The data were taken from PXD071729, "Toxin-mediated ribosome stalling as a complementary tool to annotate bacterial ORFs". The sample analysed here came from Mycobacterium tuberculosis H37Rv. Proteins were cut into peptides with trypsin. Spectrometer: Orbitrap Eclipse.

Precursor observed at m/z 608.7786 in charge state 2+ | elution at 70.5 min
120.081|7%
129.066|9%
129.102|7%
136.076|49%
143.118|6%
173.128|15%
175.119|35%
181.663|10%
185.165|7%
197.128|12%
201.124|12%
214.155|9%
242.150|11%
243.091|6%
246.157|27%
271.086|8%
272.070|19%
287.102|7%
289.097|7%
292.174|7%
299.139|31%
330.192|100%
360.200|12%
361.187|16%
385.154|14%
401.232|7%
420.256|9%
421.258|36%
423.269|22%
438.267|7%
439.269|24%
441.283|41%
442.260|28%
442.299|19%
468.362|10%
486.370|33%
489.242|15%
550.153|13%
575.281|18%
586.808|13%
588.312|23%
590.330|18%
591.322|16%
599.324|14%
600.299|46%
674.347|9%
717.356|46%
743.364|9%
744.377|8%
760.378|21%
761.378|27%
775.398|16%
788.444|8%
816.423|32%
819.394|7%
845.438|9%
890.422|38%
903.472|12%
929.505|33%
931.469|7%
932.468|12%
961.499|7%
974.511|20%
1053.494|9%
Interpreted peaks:
  136.076 immonium Y
  175.119 y1
  246.157 y2
  299.139 a2
  361.187 y3
  575.281 y5
  674.347 y6
  775.398 y7
  890.422 y8
  1053.494 y9
Peptide call: YYDTVVDDAR [very high]
Error: +1.5 ppm
Backbone bonds with an ion: 8 of 9
Protein: Glycerol-3-phosphate dehydrogenase 2 (glpD2, P9WN79)
Residues: 179-188
Measured neutral mass: 1215.543 Da
Order not shown by the fragments: V6-D7
Further peaks fit a co-eluting peptide: QC(cam)LVEVEGQR (2+), giving b2 289.097, y3 360.200, y4 489.242, y5 588.312, y6 717.356, y7 816.423, y8 929.505